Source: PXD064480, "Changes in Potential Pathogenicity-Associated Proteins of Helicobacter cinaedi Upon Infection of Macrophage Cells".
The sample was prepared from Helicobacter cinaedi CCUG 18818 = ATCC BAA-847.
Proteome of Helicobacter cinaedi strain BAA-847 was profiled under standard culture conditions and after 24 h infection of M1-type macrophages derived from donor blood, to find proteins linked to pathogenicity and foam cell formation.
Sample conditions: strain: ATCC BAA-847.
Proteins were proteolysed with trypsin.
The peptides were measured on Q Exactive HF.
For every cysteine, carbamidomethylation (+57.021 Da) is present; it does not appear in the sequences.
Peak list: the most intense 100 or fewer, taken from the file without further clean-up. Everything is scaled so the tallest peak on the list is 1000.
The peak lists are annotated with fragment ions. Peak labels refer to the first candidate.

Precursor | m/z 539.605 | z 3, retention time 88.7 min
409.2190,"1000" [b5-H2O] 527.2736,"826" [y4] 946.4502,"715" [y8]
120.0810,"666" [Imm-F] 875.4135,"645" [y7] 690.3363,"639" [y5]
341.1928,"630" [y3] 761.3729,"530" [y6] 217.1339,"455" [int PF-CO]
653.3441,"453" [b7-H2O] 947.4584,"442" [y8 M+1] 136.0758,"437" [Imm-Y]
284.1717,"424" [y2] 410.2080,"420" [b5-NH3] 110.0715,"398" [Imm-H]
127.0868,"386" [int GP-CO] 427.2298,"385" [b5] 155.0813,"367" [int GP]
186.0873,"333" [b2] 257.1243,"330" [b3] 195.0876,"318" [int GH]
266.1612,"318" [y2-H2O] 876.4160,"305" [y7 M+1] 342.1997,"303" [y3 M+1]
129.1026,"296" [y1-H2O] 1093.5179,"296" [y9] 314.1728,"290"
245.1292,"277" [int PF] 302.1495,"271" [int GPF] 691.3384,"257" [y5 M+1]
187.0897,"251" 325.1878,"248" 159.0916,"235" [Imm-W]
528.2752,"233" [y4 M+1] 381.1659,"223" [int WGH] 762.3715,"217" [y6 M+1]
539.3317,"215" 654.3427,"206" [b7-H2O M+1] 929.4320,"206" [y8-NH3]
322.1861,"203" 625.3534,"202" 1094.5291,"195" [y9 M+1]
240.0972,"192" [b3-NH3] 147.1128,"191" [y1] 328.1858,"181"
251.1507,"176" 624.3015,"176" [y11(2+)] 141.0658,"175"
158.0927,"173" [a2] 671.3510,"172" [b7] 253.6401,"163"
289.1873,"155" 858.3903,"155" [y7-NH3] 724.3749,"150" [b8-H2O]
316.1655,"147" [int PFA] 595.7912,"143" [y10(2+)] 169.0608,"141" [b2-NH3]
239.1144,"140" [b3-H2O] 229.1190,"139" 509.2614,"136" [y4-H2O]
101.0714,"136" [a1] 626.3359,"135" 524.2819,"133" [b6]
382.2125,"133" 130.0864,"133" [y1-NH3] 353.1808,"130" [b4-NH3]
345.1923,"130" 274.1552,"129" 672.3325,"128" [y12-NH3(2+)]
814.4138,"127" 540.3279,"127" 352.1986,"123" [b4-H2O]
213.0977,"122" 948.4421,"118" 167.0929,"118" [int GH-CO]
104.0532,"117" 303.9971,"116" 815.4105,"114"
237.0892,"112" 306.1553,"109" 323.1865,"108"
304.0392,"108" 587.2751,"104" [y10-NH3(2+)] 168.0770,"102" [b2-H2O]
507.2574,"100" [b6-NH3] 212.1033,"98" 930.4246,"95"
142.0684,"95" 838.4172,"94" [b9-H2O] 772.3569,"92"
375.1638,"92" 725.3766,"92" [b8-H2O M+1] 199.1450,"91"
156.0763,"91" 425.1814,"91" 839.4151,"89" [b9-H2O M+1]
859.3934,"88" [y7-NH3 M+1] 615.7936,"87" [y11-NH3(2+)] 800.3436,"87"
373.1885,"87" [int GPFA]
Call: QGALGPFANAYWGHK (99%)
Formula: C76H105N21O19
Intensity explained: 78%
Bond coverage: 13 of 14
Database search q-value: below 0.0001
Protein match: Membrane-bound hydrogenase 1 large subunit (hyaB, A0AAI8QGT9)
Protein positions: 163-177
Precursor neutral mass: 1615.793 Da
Residues whose order the peaks leave open: Q1-G2